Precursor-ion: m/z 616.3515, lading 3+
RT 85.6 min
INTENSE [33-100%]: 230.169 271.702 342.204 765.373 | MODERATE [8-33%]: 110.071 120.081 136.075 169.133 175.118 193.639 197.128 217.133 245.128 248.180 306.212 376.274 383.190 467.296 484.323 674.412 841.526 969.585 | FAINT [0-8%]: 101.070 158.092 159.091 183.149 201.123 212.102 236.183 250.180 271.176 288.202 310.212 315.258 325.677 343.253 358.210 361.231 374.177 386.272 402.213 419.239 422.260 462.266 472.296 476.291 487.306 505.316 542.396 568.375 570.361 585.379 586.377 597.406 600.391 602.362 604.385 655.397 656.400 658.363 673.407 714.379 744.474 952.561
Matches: {"[+229.1629]-RLC[+47.9847]DIQPFLPVLR": "85%"}
PTMs: a TMT 6/10/11-plex tag on the N-terminus and trioxidation on C3 | Theoretical neutral mass: 1846.0338 Da | Precursor mass error: -0.6 ppm | Backbone bonds with an ion: 11 of 12 | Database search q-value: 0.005
Ions assigned: imm. Q at 101.070, imm. F at 120.081, y1-NH3 at 158.092, y1 at 175.118, b1(2+) at 193.639, tag ion at 230.169, b2(2+) at 250.180, y2-NH3 at 271.176, y2 at 288.202, internal LPV at 310.212, b3(2+) at 325.677, internal PFL at 358.210, b4(2+) at 383.190, b1 at 386.272, y4-NH3 at 467.296, y4 at 484.323, y5 at 597.406, y6 at 744.474, b4 at 765.373, y7 at 841.526, y8-NH3 at 952.561, y8 at 969.585

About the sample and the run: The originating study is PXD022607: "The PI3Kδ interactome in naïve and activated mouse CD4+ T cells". The sample analysed here came from Mus musculus. Sample details: material: CD4+ T cell blasts; extract: streptavidin affinity purification; mixed: p110δ-AviTag vs control pull-down, unstimulated vs TCR-stimulated. The enzyme used for digestion was trypsin. Spectra from Q Exactive Plus, fragmentation method HCD.